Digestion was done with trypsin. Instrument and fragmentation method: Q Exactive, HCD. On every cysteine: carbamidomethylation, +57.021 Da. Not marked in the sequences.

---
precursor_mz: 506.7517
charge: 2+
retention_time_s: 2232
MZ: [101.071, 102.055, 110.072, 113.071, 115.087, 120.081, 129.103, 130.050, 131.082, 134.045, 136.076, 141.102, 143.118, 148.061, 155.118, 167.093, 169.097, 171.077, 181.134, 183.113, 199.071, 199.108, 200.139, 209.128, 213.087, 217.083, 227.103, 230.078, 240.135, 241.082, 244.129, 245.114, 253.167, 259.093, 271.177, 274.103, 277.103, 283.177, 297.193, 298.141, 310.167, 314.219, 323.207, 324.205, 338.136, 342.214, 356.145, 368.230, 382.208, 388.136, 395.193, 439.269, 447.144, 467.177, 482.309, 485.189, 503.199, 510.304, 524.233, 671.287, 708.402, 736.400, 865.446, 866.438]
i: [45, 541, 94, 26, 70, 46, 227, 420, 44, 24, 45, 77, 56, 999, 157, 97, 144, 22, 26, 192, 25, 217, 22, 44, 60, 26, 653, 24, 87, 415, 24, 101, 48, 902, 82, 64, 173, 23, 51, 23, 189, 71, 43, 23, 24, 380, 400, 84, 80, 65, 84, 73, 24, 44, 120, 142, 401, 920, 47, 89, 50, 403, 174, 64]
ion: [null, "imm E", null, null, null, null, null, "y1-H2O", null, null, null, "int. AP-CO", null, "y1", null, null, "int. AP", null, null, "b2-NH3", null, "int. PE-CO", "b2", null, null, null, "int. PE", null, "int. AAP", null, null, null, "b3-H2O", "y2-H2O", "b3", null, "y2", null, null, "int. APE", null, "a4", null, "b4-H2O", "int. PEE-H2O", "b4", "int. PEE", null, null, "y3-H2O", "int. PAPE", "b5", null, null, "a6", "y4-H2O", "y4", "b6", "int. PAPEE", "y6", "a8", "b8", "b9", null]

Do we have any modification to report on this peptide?
Modifications to report: none.

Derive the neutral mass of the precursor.
(m/z − 1.00728) × 2 = 1011.489 Da.

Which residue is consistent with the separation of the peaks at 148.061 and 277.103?
The residue matching the gap of 129.042 is glutamate (E), residue mass 129.043.

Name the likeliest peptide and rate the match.
KAAAPAPEEE, 0.99

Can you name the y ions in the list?
y1, y2, y4 and y6.

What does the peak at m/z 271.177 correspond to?
Peak at m/z 271.177, assigned b3: the first 3 residues (KAA), charge 1+.

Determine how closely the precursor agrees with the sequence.
Theory gives m/z 506.7509; the error is then +1.5 ppm.